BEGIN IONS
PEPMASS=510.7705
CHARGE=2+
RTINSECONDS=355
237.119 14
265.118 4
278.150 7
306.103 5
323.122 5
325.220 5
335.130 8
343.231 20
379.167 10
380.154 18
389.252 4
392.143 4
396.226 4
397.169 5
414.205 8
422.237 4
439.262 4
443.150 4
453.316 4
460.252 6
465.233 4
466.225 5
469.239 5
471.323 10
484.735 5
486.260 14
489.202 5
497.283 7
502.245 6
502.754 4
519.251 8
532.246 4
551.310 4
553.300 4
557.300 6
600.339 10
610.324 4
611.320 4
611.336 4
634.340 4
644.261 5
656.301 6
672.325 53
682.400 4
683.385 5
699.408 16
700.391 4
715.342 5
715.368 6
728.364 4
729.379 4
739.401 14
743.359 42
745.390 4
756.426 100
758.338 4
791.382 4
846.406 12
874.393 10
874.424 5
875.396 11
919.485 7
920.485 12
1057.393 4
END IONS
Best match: TYGNNKPVK
Assignment confidence: 99%
Modifications: none; Chemical formula: C45H73N13O14; Intensity explained: 39%; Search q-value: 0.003; Measured neutral mass: 1019.526 Da; Stretches of unproven order: P7-V8
Identified fragments: 343.231 is y3+ | 471.323 is y4+ | 699.408 is y6+ | 756.426 is y7+ | 919.485 is y8+ | 460.252 is y8++ | 265.118 is b2+ | 874.424 is b8+ | 325.220 is y3-H2O+ | 453.316 is y4-H2O+ | 682.400 is y6-NH3+ | 739.401 is y7-NH3+ | 758.338 is b7-NH3+ | 237.119 is a2+ | 335.130 is int. YGN | 414.205 is int. GNNK | 439.262 is int. NKPV

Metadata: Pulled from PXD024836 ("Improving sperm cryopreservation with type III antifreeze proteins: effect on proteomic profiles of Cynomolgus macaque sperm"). The enzyme used for digestion was trypsin. Which instrument? timsTOF Pro.